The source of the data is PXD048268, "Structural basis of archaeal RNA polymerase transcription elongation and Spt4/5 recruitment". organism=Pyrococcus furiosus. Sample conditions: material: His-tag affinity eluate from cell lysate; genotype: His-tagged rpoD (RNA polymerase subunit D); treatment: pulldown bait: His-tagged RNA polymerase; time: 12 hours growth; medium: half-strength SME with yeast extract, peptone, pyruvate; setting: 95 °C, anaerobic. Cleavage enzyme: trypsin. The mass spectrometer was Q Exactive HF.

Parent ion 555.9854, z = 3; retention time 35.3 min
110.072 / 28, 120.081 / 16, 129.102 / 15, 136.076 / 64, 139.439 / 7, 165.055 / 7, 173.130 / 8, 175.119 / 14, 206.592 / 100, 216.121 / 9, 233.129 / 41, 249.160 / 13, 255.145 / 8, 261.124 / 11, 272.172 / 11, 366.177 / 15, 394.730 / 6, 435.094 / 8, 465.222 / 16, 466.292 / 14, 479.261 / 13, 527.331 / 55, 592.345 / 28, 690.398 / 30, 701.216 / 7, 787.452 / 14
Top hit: VHELIVTSPYGVVPR
Confidence in the match: 99%
Modifications: none
Mass error: +5.6 ppm
Cleavages seen: 8 of 14
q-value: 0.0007
Protein's organism: Pyrococcus furiosus
Neutral mass: 1664.934 Da
What each peak is:
  110.072 Imm-H
  136.076 Imm-Y
  175.119 y1
  233.129 internal-PY-28
  255.145 y2-17
  261.124 internal-PY
  272.172 y2
  366.177 b3
  479.261 b4
  527.331 y5
  592.345 b5
  690.398 y6
  787.452 y7